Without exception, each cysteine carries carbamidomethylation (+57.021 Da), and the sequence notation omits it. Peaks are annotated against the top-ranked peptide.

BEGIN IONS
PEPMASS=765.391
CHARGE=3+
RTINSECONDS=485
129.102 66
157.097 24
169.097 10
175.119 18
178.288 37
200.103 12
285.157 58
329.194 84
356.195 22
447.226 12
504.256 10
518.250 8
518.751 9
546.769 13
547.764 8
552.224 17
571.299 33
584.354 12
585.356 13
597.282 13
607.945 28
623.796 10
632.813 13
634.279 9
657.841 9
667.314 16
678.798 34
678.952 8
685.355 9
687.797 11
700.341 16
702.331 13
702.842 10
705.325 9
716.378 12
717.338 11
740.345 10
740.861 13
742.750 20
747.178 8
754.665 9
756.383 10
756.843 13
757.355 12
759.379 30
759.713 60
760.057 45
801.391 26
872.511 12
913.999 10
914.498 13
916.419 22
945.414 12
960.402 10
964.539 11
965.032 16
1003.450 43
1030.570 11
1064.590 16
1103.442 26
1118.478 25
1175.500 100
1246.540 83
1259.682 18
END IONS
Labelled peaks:
872.511  y8
1030.570  y10
1259.682  y13
518.250  b8++
546.769  b9++
597.282  b10++
632.813  b11++
740.345  b14++
129.102  y1-H2O
623.796  b11-H2O++
667.314  b12-H2O++
702.842  b13-H2O++
759.379  precursor-H2O+++
759.713  precursor-NH3+++
518.751  b8++ isotope
Best hit: LRQEQENHGTASAGPTLSNRK - 90%
Elemental formula: C93H156N34O34 | Explained intensity: 22% | Bond coverage: 6 of 20 | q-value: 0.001 | Protein match: Protein phosphatase Slingshot homolog 2 (Ssh2, Q5SW75) | Position in protein: 877-897 | Taxon: Mus musculus | Neutral mass: 2293.151 Da
Looks chimeric with: GVQAGNSDTEGGQPGR (2+, m/z 765.35): b2 157.097, y1 175.119, b3 285.157, y3 329.194, b4 356.195, y6 571.299, y7 700.341, y8 801.391, y9 916.419, y10 1003.450

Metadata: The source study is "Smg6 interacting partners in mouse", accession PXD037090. In terms of species, the sample is from Mus musculus. Recorded for this sample: material: chromatoid body from testis; genotype: Smg6 germ-cell conditional knockout (Ngn3-Cre); extract: DDX4 immunoprecipitation (chromatoid body isolation). For digestion, trypsin was used. Which instrument and fragmentation? LTQ Orbitrap Elite and HCD.